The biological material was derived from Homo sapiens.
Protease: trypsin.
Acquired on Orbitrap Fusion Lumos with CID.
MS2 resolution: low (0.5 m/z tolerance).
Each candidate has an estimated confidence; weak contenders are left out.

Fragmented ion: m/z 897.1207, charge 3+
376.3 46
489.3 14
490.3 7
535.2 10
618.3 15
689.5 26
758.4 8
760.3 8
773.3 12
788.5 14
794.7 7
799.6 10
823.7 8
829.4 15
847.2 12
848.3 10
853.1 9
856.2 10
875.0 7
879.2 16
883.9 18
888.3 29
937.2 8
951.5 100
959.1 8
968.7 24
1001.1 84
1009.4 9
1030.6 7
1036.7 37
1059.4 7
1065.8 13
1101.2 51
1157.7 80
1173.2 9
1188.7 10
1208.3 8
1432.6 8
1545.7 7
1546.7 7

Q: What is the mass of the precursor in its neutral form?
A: 2688.340 Da; that is (m/z − 1.00728) times 3.

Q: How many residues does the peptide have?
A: The peptide has 20 residues.

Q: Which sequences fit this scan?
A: [TMT6plex]-GDGDLEDQEEDIDQIVAEIK[TMT6plex]
Chance of being right: 0.99

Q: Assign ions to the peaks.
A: y1 376.3, y2 489.3, y3 618.3, y4 689.5, y5 788.5, b8 1059.4, b9 1188.7, b11 1432.6, b12 1545.7, b12^2+ 773.3, b15^2+ 951.5, b16^2+ 1001.1, b17^2+ 1036.7, b18^2+ 1101.2, b19^2+ 1157.7, b12 isotope 1546.7